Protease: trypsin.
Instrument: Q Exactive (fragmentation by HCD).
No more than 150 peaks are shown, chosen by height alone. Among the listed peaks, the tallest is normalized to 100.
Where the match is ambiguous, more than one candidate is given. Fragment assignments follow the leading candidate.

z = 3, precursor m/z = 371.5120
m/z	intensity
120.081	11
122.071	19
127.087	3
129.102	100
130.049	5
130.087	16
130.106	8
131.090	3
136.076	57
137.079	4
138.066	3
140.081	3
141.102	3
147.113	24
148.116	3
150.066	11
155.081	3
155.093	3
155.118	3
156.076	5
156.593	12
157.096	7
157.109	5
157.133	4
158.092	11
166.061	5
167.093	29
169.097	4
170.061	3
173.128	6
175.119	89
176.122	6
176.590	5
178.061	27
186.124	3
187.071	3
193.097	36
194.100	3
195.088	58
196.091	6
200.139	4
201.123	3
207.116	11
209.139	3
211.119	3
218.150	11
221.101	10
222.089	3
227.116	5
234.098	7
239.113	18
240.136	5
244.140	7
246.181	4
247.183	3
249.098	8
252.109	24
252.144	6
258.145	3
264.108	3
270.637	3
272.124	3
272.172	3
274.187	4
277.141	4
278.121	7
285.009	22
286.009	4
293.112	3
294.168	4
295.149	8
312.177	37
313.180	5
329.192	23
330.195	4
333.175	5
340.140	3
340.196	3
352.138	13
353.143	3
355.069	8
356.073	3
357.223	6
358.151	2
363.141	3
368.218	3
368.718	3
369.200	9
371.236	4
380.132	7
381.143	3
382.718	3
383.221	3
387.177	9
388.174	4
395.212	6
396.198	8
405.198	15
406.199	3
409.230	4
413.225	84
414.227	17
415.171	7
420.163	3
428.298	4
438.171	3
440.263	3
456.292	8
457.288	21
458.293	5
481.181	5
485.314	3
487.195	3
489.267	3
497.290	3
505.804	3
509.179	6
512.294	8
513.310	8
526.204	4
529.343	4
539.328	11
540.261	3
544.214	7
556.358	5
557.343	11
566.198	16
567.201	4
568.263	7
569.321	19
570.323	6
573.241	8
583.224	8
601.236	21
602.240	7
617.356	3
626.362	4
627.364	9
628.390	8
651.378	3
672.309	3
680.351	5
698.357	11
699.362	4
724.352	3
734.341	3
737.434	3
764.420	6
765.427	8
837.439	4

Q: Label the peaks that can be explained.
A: y1 +R = 175.119; y2 +H = 312.177; y2++ = 156.593; y3 +T = 413.225; y3++ = 207.116; y4 +V = 512.294; y6 +EG = 698.357; b2 +GH = 195.088; b3 +G = 252.109; b4 +Y = 415.171; b5 +E = 544.214; b6 +G = 601.236; y1-H2O = 157.109; y1-NH3 = 158.092; y2-H2O = 294.168; y2-NH3 = 295.149; y3-H2O = 395.212; y3-NH3 = 396.198; y6-H2O = 680.351; b3-H2O = 234.098; b5-H2O = 526.204; b6-H2O = 583.224; a2 = 167.093; a4 = 387.177; a6 = 573.241; int. GV-CO = 129.102; int. GV = 157.096; int. VT-CO = 173.128; int. EG = 187.071; int. VT = 201.123; int. TH-CO = 211.119; int. TH-H2O = 221.101; int. TH = 239.113; int. GVT = 258.145; int. YE = 293.112; int. HGY = 358.151; int. HGYE = 487.195; Imm-Y = 136.076; int. GV-CO isotope = 130.106; Imm-Y isotope = 137.079; y1 isotope = 176.122; b2 isotope = 196.091; y2 isotope = 313.180; y3 isotope = 414.227; b6 isotope = 602.240; y6 isotope = 699.362

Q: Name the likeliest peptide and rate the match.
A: GHGYEGVTHR
Probability: 99%